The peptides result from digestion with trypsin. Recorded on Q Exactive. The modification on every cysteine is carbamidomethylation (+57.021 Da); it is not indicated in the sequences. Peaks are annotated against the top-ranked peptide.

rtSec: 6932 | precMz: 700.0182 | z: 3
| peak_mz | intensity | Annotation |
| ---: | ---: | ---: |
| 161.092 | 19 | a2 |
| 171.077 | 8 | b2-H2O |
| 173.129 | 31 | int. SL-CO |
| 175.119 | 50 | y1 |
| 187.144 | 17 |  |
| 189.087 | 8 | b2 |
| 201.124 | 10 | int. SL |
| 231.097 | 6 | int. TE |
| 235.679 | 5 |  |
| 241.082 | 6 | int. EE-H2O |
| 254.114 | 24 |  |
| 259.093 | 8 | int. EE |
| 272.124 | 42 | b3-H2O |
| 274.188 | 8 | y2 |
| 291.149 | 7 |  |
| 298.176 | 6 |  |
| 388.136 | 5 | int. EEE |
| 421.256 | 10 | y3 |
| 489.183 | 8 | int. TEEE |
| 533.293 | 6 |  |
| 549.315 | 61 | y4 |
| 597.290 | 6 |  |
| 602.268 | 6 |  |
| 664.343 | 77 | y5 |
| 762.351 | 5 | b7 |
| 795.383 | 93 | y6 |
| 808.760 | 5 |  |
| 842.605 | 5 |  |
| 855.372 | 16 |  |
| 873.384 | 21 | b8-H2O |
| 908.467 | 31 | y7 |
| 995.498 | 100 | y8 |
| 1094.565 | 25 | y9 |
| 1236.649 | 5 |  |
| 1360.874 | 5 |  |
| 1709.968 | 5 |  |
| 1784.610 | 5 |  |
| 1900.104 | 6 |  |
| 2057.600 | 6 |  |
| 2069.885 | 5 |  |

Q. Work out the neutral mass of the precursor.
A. 2097.033 Da [(m/z − 1.00728) × 3].

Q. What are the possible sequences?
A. STTLTEEELVSLMDQFVR, very strong